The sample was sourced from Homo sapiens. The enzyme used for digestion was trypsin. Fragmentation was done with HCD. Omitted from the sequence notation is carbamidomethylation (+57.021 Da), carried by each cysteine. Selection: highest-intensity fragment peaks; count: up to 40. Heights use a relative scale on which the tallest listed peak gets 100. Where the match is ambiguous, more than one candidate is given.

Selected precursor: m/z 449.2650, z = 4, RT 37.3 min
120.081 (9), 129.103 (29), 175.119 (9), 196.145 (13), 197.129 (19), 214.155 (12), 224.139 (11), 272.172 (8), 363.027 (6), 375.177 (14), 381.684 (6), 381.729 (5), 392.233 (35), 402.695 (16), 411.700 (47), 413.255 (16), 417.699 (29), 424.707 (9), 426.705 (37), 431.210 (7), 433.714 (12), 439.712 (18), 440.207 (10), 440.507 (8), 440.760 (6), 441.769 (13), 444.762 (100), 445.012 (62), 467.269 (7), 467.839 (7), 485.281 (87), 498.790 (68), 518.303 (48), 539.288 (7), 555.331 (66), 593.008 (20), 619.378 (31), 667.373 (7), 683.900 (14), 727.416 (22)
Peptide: QLVSEKLNVPVRQQR
P(correct): 99%
Modified residues: none
Calculated monoisotopic mass: 1793.0272 Da
Mass error: +2.1 ppm
Matched intensity: 66%
Source protein: Ubiquitin-like protein 4A (UBL4A, P11441)
Organism: Homo sapiens
Measured neutral mass: 1793.031 Da
Stretches of unproven order: Q1-L2, P10-Q14
Assigned peaks:
120.081 9 ?
129.103 29 ?
175.119 9 y1
196.145 13 ?
197.129 19 internal-VP
214.155 12 a2
224.139 11 b2-H2O
272.172 8 ?
363.027 6 ?
375.177 14 ?
381.684 6 ?
381.729 5 ?
392.233 35 y6++
402.695 16 ?
411.700 47 ?
413.255 16 y10+++
417.699 29 ?
424.707 9 ?
426.705 37 ?
431.210 7 ?
433.714 12 ?
439.712 18 ?
440.207 10 ?
440.507 8 ?
440.760 6 ?
441.769 13 y7++
444.762 100 p-H2O++++
445.012 62 p-NH3++++
467.269 7 ?
467.839 7 ?
485.281 87 y12+++
498.790 68 y8++
518.303 48 y13+++
539.288 7 b5-H2O
555.331 66 y9++
593.008 20 ?
619.378 31 y10++
667.373 7 b6-H2O
683.900 14 y11++
727.416 22 y12++